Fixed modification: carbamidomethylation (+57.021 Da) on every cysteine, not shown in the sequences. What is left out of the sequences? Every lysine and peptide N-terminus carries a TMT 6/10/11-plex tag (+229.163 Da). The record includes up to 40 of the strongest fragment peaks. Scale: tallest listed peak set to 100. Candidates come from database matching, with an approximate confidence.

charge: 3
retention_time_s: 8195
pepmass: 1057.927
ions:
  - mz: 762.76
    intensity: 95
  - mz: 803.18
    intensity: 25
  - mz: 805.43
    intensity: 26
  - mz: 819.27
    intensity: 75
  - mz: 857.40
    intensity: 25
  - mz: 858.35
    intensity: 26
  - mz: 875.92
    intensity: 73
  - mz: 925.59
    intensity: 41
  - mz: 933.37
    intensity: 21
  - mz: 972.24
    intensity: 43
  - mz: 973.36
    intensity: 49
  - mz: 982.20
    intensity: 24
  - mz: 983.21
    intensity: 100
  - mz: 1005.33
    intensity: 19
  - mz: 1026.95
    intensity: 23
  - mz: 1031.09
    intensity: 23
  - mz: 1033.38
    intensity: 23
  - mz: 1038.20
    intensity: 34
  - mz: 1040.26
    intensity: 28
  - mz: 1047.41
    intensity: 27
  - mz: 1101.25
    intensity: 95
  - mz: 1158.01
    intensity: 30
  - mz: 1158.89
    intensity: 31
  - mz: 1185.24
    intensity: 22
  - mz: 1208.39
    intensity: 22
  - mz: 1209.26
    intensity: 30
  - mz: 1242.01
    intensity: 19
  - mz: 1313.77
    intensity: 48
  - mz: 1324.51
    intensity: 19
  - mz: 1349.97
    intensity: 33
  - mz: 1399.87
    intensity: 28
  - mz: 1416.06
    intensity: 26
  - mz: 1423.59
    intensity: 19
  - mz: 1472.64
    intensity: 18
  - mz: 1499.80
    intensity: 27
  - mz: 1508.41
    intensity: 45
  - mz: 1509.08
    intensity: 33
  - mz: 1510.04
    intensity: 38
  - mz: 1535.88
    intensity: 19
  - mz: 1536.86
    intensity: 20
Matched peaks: {"762.76": "b10²⁺", "819.27": "b11²⁺", "875.92": "b12²⁺", "1038.20": "b15-H2O²⁺", "1158.01": "y16²⁺", "1047.41": "b15²⁺", "857.40": "b6", "1536.86": "y11 iso1", "1242.01": "b18²⁺", "1535.88": "y11"}
Shortlist:
1) LGIQTDDKGHIIVDEFQNTNVK 0.90
Modifications: only the fixed ones | Molecular formula: C132[13C]12H234N33[15N]3O43 | Calculated monoisotopic mass: 3170.7544 Da | Intensity explained: 29% | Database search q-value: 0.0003 | Organism: Homo sapiens | Residues the ladder does not order: L1-D6, D7-H10, V13-E15, F16-N18, T19-K22

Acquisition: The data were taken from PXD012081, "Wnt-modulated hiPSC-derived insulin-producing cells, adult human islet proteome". Sample organism: Homo sapiens. Experimental condition: run type: fraction series; material: hiPSC-derived pancreatic endocrine cells and adult pancreatic islets (mixed in TMT pool); extract: basic pH reversed-phase peptide fraction. Protease: trypsin. The fragmentation method was CID, and the measurements were made on Orbitrap Fusion. Fragments were measured at unit resolution, so match them within 0.5 m/z.